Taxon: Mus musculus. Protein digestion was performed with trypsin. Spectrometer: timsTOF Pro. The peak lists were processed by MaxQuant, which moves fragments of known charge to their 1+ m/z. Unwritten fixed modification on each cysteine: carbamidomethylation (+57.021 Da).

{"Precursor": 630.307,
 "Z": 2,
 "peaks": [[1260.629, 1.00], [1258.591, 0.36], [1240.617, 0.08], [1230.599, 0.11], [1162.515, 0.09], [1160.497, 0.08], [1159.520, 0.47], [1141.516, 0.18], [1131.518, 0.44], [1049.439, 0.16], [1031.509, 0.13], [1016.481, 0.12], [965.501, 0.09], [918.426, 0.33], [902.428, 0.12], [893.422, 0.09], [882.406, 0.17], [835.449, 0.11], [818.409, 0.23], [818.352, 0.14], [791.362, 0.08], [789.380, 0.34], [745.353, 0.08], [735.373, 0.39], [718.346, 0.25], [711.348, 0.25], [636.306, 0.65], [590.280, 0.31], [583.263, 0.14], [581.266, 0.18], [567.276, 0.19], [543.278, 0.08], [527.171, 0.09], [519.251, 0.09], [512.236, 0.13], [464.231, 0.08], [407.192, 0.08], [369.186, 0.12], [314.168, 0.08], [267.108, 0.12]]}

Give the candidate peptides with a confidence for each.
LDLEAQAQESR
How sure: strong
Alternative assignments: nothing close

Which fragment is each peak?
{"y7": 789.380, "y8": 918.426, "y6": 718.346, "y9": 1031.509, "y4": 519.251}

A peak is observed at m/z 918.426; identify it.
It is y8 at m/z 918.426: the last 8 residues (EAQAQESR), charge 1+.

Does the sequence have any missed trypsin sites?
Zero.

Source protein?
IQ and AAA domain-containing protein 1-like (Iqca1l, A6H690), residues 339 to 349.

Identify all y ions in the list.
y4, y6, y7, y8 and y9.